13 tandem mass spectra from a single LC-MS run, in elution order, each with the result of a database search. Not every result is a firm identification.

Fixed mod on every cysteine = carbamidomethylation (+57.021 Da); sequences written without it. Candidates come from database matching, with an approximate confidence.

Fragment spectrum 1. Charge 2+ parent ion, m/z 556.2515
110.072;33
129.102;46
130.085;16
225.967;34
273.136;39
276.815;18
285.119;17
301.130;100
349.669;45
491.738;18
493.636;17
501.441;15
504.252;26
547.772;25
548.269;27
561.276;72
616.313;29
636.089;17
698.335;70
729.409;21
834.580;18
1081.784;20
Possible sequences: unidentified

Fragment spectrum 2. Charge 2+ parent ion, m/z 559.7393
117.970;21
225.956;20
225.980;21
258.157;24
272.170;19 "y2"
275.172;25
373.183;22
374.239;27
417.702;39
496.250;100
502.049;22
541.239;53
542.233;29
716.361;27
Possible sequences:
* NSDSNAEEPR (about even)

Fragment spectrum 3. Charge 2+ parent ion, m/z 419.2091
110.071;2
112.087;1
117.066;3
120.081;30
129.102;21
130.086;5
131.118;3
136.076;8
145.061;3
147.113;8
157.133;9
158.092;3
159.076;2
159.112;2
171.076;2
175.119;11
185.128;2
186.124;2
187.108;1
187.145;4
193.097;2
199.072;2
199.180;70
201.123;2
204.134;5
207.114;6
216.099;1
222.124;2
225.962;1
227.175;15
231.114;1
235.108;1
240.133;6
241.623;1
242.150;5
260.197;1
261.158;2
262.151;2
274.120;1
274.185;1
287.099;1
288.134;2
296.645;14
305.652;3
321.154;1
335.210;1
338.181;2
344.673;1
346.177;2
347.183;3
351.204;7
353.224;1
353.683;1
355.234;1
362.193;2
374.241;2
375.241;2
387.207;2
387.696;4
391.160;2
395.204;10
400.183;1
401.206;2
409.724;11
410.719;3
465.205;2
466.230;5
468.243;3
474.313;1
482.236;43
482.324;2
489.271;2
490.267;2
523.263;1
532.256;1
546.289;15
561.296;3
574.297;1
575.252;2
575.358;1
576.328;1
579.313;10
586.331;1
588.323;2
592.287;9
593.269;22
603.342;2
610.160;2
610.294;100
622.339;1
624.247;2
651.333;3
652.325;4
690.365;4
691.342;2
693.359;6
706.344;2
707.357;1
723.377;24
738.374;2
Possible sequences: no confident match
Part of the spectrum fits: LLQSGYR (2+, m/z 418.74): 175.12: y1; 227.18: b2; 338.18: y2; 355.23: b3; 395.20: y3; 482.24: y4; 610.29: y5; 723.38: y6

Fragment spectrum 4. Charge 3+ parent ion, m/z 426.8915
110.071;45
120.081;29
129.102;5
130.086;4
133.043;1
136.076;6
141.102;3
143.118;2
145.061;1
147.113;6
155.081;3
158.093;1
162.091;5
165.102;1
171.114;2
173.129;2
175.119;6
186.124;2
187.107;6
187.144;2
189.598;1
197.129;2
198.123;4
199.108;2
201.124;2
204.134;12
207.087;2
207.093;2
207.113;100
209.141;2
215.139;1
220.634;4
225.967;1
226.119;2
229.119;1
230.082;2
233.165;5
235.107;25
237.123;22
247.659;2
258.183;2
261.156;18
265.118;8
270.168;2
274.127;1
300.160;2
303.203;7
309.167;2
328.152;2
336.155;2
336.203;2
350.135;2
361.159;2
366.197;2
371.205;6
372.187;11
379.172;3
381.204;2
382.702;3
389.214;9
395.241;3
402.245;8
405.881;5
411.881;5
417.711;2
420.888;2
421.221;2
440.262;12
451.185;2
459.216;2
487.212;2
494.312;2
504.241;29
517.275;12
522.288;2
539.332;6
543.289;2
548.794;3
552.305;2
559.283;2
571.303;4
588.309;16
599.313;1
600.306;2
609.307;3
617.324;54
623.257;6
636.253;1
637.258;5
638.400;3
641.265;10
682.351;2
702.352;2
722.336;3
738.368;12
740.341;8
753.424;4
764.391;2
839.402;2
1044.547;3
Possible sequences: no reliable match

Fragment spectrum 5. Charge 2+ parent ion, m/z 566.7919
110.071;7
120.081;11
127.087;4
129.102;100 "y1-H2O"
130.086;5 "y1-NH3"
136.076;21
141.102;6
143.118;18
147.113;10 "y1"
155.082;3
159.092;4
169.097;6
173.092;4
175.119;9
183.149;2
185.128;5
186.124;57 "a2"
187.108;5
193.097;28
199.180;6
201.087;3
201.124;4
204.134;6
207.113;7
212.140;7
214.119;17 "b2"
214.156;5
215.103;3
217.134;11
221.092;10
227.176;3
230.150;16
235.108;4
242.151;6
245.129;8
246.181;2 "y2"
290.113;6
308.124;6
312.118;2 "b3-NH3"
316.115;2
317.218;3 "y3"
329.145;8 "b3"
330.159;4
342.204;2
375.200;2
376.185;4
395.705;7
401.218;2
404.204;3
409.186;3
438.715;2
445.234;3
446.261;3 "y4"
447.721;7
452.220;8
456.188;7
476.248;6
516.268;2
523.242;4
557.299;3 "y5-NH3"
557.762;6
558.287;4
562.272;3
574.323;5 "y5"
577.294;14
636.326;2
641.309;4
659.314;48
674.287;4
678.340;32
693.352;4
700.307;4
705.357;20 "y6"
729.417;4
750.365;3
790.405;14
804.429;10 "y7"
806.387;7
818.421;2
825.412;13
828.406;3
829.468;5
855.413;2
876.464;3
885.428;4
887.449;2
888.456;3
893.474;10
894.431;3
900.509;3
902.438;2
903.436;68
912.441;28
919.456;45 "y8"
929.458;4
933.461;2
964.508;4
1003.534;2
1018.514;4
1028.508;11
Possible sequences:
* NVDVMQEAVK (highly likely)
* TKPFPWGDGK (less likely)
The evidence is split between these peptides.
Likely also present: GYSFTTTAER (2+, m/z 566.77): 175.12: y1; 221.09: b2; 308.12: b3; 375.20: y3; 476.25: y4; 577.29: y5; 678.34: y6; 825.41: y7; 912.44: y8

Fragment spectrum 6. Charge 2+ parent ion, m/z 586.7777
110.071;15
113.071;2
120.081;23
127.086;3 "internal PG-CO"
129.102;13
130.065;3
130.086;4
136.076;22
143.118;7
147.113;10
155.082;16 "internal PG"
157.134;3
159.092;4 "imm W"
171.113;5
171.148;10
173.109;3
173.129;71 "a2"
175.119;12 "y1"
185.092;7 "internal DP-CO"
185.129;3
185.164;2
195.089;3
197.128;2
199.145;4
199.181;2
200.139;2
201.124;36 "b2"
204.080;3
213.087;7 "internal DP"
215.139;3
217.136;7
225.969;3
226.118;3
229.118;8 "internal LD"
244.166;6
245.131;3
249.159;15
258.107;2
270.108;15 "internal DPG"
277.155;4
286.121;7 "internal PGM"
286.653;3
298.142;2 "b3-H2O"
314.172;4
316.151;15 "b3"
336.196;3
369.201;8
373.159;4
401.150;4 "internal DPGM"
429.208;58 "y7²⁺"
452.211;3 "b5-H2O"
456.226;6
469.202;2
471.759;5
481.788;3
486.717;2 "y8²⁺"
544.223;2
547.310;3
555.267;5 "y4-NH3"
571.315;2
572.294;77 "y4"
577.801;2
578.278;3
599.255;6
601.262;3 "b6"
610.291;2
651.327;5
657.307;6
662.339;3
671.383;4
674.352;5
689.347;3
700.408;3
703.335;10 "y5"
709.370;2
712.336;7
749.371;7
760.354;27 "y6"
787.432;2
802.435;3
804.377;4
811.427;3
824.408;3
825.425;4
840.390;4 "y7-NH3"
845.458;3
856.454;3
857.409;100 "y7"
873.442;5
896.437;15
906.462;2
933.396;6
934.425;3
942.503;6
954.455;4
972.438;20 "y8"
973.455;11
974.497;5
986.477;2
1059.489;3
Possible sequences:
* SLDPGMPNWR (highly likely)
Likely also present: LYFSDATLDK (2+, m/z 586.80): 147.11: y1; 277.16: b2; 547.31: y5; 662.34: y6; 749.37: y7; 896.44: y8

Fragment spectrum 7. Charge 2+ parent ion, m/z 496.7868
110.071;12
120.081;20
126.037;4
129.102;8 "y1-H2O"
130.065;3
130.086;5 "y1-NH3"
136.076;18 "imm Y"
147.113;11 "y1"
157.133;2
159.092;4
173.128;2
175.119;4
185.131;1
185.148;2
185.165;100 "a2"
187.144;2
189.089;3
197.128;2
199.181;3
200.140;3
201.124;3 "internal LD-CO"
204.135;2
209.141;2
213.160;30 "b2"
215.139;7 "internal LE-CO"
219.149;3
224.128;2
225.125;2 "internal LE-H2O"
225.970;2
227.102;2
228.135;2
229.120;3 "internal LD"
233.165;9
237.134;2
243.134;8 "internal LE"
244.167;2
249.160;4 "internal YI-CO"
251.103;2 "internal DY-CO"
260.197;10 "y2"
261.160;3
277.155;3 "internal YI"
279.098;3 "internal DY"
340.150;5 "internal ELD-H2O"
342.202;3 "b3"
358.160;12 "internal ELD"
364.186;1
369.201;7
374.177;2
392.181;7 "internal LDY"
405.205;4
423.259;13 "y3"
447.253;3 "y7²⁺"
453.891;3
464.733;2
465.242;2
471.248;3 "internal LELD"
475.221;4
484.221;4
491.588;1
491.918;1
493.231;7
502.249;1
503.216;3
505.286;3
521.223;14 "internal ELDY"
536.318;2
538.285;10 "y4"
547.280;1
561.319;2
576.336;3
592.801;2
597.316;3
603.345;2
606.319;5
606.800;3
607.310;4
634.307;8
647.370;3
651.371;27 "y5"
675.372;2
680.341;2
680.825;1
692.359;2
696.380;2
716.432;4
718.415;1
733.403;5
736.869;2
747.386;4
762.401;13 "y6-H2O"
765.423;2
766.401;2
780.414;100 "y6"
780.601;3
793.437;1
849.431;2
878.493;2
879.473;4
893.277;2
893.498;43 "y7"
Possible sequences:
* VLELDYIK (almost certain)

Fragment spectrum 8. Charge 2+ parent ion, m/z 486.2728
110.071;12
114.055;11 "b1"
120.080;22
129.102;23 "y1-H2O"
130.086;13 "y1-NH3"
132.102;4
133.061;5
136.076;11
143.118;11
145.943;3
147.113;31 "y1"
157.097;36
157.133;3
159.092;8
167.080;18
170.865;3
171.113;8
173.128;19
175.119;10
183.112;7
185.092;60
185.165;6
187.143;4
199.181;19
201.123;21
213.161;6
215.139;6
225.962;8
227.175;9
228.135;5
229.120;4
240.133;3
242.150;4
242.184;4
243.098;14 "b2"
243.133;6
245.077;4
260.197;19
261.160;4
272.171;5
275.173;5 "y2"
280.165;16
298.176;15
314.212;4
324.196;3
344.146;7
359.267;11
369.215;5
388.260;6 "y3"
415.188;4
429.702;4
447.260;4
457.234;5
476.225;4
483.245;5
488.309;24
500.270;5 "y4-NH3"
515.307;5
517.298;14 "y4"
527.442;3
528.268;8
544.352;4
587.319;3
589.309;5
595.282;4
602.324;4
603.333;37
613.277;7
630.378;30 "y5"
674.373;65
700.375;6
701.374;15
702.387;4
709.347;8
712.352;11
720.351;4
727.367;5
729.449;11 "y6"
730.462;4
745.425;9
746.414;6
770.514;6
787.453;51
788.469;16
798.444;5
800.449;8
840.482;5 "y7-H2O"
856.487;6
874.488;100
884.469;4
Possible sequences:
* (ac)-AEVIELQK (highly likely)

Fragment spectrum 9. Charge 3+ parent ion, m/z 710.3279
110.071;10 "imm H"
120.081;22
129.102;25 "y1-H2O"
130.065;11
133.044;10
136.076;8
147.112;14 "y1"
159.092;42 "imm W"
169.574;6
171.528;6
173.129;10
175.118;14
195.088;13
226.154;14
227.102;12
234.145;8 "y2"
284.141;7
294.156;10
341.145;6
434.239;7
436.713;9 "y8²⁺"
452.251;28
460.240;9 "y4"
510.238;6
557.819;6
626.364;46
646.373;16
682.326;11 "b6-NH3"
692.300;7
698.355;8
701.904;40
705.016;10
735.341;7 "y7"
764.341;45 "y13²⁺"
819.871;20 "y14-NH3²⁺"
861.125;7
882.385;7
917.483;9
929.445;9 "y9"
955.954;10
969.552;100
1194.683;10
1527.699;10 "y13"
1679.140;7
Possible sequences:
* WSSLQPWWEGHSSTPESK (highly likely)

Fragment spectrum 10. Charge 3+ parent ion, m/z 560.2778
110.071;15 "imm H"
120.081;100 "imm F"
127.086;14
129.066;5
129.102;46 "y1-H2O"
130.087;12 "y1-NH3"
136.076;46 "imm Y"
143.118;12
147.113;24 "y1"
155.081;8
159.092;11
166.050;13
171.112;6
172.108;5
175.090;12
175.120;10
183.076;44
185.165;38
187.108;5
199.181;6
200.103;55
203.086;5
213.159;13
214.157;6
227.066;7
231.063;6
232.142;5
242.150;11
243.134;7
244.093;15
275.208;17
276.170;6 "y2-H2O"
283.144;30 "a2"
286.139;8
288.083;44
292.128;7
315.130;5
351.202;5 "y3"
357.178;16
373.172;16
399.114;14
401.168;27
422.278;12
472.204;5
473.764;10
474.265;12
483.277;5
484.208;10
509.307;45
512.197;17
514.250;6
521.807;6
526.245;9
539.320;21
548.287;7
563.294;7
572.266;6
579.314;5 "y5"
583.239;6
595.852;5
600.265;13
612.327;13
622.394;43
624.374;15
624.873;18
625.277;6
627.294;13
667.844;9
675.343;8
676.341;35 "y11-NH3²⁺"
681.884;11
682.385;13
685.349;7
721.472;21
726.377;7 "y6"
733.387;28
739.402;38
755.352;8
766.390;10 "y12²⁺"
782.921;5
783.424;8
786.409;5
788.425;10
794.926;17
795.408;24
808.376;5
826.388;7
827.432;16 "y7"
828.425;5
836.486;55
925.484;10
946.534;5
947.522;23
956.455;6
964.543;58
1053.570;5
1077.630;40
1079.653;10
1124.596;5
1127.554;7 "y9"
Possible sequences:
* FYQLYHTFVEGFK (more likely than not)

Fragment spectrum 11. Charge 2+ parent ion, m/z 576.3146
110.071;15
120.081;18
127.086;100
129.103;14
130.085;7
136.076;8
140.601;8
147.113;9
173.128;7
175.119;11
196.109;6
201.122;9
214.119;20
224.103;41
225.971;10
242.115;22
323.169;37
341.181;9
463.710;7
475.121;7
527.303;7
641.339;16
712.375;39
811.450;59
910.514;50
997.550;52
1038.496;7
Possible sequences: no peptide assigned

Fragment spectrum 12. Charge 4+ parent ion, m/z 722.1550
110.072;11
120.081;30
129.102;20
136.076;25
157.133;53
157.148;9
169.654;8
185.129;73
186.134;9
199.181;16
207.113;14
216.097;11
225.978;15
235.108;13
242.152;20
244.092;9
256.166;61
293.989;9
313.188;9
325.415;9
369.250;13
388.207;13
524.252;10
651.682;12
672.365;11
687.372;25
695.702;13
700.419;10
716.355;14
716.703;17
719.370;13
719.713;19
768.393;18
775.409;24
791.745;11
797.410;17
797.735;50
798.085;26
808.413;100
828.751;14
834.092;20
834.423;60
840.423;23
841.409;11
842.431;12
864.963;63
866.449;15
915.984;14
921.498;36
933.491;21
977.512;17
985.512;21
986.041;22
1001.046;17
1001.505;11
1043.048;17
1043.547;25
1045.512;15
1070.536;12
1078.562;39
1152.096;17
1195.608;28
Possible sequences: unidentified

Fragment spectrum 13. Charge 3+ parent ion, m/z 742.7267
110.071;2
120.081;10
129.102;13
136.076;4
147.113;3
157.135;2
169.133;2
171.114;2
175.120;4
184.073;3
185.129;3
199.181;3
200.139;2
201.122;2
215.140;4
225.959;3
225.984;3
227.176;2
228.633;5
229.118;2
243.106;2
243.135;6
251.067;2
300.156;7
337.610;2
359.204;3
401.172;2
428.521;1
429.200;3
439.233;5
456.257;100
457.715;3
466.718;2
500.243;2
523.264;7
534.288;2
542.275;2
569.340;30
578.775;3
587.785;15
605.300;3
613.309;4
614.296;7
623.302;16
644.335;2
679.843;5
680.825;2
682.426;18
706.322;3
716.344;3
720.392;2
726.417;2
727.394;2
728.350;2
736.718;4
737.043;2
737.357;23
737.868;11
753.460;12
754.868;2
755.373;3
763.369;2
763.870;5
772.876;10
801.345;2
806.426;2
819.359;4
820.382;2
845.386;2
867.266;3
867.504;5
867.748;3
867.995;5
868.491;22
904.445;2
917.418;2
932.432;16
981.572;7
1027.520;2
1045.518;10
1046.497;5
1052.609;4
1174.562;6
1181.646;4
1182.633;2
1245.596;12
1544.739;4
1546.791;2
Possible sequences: none found

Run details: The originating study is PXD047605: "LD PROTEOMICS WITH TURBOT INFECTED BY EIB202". The specimen is from Scophthalmus maximus. enzyme=trypsin. Precursors were fragmented using HCD; instrument: Q Exactive HF.